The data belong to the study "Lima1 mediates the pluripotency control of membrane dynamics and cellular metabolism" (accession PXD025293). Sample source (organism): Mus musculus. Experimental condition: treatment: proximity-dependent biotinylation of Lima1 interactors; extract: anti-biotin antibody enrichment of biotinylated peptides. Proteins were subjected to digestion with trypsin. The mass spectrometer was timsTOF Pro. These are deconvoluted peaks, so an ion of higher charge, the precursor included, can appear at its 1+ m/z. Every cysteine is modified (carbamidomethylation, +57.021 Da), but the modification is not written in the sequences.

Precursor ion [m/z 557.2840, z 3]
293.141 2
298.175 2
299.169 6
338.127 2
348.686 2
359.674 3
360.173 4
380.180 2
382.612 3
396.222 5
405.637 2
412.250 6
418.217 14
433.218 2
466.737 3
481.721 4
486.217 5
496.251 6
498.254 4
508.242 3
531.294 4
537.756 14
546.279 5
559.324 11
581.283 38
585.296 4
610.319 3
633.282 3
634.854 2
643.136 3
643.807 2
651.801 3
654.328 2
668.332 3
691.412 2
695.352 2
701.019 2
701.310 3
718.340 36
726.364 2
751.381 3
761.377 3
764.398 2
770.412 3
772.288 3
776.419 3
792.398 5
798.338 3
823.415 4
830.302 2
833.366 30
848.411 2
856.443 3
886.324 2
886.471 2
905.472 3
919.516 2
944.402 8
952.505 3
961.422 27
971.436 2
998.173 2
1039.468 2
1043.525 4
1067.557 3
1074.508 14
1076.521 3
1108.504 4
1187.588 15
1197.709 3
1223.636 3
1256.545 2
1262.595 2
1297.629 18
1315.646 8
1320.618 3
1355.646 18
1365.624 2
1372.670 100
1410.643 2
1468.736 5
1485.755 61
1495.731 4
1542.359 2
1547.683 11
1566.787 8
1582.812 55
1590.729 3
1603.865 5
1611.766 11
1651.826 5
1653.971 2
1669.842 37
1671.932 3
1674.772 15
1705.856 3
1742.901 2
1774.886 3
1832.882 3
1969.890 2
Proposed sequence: SPLGQLLQDHYGWR
Posterior probability: 0.99
Monoisotopic mass: 1668.8372 Da | Mass error: -4.2 ppm | Cleavages seen: 12 of 13 | Protein: Monocarboxylate transporter 4 (Slc16a3, P57787) | Species: Mus musculus | Precursor neutral mass: 1668.830 Da | Cleavage: one end was not made by the enzyme
Annotated peaks:
y11	1372.67
y12	1485.76
y13	1582.81
y4	581.28
precursor	1669.84
y5	718.34
y6	833.37
y7	961.42
y11-NH3	1355.65
y10-H2O	1297.63
y9	1187.59
y8++	537.76
y3	418.22
y8	1074.51
y10	1315.65
y7-NH3	944.40
internal LGQ	299.17
y12-NH3	1468.74
internal PLGQ	396.22
b13	1495.73
y9-H2O++	585.30
y5-NH3	701.31
b9	952.51
y5++	359.67
b3	298.18
b7-H2O	691.41